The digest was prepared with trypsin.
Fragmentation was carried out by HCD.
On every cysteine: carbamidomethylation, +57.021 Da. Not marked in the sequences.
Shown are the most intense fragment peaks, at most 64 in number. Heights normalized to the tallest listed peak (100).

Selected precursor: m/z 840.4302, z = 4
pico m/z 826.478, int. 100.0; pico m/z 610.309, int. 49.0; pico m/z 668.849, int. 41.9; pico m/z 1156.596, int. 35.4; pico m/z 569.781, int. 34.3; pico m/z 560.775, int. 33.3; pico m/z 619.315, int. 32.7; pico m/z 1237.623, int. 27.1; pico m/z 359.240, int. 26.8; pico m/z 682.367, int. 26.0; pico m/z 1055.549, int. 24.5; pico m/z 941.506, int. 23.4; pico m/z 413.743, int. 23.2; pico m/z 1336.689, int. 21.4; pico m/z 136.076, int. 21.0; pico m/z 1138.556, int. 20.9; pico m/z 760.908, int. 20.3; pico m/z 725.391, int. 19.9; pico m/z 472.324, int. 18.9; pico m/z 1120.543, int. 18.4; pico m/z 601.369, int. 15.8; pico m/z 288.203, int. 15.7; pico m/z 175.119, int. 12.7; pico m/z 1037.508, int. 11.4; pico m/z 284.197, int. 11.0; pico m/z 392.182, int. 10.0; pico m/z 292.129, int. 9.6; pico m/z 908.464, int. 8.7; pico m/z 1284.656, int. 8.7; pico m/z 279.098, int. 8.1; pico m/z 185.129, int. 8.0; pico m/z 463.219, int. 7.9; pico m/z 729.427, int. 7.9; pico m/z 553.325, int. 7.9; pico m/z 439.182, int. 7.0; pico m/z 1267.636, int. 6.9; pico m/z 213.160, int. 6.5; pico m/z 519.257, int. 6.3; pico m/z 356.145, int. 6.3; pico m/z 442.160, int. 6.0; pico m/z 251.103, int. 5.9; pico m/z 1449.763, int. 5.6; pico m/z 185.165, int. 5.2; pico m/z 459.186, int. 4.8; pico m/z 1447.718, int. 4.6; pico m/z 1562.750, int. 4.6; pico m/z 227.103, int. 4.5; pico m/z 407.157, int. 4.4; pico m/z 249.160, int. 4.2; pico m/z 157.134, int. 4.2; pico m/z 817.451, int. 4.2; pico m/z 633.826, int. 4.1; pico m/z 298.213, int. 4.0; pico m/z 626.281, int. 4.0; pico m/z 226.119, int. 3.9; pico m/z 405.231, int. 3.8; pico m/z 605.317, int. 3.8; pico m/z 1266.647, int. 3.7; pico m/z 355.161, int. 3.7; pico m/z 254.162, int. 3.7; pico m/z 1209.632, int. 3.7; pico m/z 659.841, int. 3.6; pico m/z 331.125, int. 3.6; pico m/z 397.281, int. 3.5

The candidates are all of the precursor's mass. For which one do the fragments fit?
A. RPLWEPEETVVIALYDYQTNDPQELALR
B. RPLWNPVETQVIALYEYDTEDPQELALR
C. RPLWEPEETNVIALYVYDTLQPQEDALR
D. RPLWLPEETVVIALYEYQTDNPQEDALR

Answer: A, RPLWEPEETVVIALYDYQTNDPQELALR.

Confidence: 99%
Matched peaks:
y7+ 826.478
b10-H2O++ 610.309
b11++ 668.849
y10+ 1156.596
b9++ 569.781
b9-H2O++ 560.775
b10++ 619.315
b10+ 1237.623
y3+ 359.240
b5+ 682.367
y9+ 1055.549
y8+ 941.506
y7++ 413.743
b11+ 1336.689
immonium Y 136.076
b9+ 1138.556
b13++ 760.908
b12++ 725.391
y4+ 472.324
b9-H2O+ 1120.543
y5+ 601.369
y2+ 288.203
y1+ 175.119
b8+ 1037.508
int. VIA 284.197
int. LYD 392.182
int. YQ 292.129
b7+ 908.464
y11+ 1284.656
int. YD 279.098
int. IA 185.129
int. ALYD 463.219
y6+ 729.427
b4+ 553.325
y11-NH3+ 1267.636
int. VI 213.160
b8++ 519.257
int. EPE 356.145
int. YDY 442.160
int. YD-CO 251.103
b12+ 1449.763
int. VI-CO 185.165
int. QTND 459.186
y12+ 1447.718
y13+ 1562.750
int. EP 227.103
int. DYQ 407.157
int. IA-CO 157.134
b14++ 817.451
y11-H2O++ 633.826
int. IAL 298.213
int. PQ 226.119
y7-NH3++ 405.231
y11-H2O+ 1266.647
int. PQE 355.161
b2+ 254.162
a10+ 1209.632
b11-H2O++ 659.841
int. TND 331.125
int. VIAL 397.281